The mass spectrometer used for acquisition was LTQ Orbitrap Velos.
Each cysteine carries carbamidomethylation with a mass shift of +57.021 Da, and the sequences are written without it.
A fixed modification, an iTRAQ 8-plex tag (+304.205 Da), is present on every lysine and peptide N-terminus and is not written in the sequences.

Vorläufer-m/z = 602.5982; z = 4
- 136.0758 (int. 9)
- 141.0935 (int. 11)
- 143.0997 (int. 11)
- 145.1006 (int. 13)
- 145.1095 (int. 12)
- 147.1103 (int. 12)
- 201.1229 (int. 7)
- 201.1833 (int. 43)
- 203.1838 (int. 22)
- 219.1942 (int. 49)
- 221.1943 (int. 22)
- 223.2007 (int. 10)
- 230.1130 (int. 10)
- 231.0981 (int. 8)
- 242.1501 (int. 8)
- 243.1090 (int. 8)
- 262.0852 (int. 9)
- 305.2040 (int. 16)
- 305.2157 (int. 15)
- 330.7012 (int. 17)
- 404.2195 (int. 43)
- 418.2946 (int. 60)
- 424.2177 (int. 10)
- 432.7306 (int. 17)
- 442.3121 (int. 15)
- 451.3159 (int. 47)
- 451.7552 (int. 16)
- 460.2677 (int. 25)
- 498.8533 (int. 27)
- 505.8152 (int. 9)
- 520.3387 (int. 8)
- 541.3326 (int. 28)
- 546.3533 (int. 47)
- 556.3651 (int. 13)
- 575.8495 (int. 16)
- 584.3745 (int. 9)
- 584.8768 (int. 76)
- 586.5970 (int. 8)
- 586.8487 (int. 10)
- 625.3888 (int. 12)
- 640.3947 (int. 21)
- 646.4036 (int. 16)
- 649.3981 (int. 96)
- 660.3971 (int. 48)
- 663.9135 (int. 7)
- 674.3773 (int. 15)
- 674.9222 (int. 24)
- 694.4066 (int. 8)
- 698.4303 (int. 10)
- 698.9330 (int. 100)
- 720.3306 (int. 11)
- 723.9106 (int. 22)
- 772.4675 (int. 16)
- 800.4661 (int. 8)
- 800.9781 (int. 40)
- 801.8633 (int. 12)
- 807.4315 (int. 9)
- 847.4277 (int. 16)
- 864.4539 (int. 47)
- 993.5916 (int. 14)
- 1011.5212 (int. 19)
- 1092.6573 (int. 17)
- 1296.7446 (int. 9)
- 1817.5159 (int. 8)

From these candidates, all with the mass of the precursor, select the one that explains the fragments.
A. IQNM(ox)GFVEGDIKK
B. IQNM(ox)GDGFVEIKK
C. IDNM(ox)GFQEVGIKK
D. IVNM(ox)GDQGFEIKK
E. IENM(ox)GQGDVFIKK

IQNM(ox)GFVEGDIKK, candidate A. Matched b and y ion counts: 15 for A, 10 for B, 4 for C, 4 for D and 5 for E.

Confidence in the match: 0.99
Fragment annotation: [(243.1090, "internal QN"), (262.0852, "internal NM(ox)"), (305.2157, "intact tag"), (418.2946, "b1"), (442.3121, "y2++"), (451.3159, "y1"), (498.8533, "y3++"), (546.3533, "b2"), (556.3651, "y4++"), (584.8768, "y5++"), (586.5970, "precursor-CH4SO++++"), (586.8487, "precursor-CH4SO++++ isotope"), (640.3947, "y6-H2O++"), (649.3981, "y6++"), (660.3971, "b3"), (698.9330, "y7++"), (772.4675, "y8++"), (800.4661, "b5-CH4SO"), (800.9781, "y9++"), (807.4315, "b4"), (847.4277, "b5-NH3"), (864.4539, "b5"), (1011.5212, "b6")]